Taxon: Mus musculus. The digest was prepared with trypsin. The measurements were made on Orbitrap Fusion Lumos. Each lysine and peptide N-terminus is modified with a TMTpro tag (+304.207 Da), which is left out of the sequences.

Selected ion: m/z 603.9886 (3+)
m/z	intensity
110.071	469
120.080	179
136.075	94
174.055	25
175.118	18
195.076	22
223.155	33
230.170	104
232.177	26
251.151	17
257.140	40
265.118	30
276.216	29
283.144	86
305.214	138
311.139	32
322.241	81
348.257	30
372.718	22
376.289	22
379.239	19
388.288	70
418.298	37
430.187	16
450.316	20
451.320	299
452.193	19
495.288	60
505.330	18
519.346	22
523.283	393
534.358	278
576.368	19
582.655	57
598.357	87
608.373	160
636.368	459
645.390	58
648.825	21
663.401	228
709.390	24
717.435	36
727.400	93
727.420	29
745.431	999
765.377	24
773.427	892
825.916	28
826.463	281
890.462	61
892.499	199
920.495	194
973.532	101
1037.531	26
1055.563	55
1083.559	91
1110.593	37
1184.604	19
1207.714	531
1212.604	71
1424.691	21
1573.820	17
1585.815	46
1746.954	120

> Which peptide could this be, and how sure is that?
W[Dioxidation]LHFYEM[Oxidation]K (90%)

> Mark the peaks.
110.07: immonium H; 120.08: immonium F; 136.08: immonium Y; 223.16: LH-CO internal; 251.15: LH internal; 283.14: FY-CO internal; 305.21: intact tag; 311.14: FY internal; 451.32: y1; 495.29: a1; 523.28: b1; 534.36: y2-CH4SO; 582.66: prec-CH4SO+++; 598.36: y2; 608.37: a2; 636.37: b2; 663.40: y3-CH4SO; 709.39: y3-H2O; 727.40: y3; 745.43: a3; 773.43: b3; 826.46: y4-CH4SO; 890.46: y4; 892.50: a4; 920.50: b4; 973.53: y5-CH4SO; 1037.53: y5; 1055.56: a5; 1083.56: b5; 1110.59: y6-CH4SO; 1184.60: a6; 1212.60: b6

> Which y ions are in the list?
y1, y2, y3, y4 and y5.

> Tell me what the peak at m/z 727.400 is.
The ion at m/z 727.400 is y3, corresponding to the last 3 residues (EMK), charge 1+.

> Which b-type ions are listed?
b1, b2, b3, b4, b5 and b6.